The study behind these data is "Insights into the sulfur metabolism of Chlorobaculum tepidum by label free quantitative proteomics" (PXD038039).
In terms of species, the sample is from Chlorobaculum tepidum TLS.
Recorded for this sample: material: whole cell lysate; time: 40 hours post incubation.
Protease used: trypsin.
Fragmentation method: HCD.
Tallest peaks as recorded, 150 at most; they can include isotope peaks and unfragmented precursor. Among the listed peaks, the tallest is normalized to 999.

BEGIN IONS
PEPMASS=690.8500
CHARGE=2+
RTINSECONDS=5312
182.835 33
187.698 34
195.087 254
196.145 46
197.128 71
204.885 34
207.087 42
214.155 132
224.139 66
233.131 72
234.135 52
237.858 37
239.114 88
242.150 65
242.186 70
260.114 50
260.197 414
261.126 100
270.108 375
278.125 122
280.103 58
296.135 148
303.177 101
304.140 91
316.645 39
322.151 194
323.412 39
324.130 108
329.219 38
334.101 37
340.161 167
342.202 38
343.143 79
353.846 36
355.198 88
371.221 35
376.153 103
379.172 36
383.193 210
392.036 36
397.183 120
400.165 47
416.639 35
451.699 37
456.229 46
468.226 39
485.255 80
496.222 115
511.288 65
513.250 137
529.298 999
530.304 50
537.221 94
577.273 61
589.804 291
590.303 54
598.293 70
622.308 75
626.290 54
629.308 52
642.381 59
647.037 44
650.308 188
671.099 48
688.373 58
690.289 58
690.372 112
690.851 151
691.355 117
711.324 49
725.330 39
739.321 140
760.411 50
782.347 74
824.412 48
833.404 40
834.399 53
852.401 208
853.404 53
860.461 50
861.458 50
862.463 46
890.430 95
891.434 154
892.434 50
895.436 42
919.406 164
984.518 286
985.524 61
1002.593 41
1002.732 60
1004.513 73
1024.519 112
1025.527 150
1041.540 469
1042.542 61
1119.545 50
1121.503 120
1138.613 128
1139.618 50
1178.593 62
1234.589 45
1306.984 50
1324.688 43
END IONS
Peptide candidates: {"TTHGPMNIPGDLK": 0.99}
Modifications: none
Elemental formula: C59H97N17O19S
Calculated monoisotopic mass: 1379.6867 Da
Precursor error: -0.9 ppm
From protein: Peroxiredoxin (CT1747, Q8KBN8)
Location: 15-27
Species: Chlorobaculum tepidum
Neutral mass: 1379.685 Da
Peak labels: y2 260.197, y5 529.298, y6 642.381, y9 984.518, y10 1041.540, y11 1178.593, y11²⁺ 589.804, b3 340.161, b4 397.183, b7 739.321, b8 852.401, b11 1121.503, b12 1234.589, y2-H2O 242.186, y5-H2O 511.288, y10-NH3 1024.519, b3-H2O 322.151, b4-H2O 379.172, b6-H2O²⁺ 304.140, b8-H2O 834.399, a7 711.324, a8 824.412, p²⁺ 690.851, HG internal 195.087, TH internal 239.114, PGD internal 270.108, THG-H2O internal 278.125, THG internal 296.135, PMN internal 343.143, IPGD internal 383.193, GPMN internal 400.165, PMNI internal 456.229, y5 13C 530.304, y11²⁺ 13C 590.303, p²⁺ 13C 691.355, b8 13C 853.404, y9 13C 985.524, y10 13C 1042.542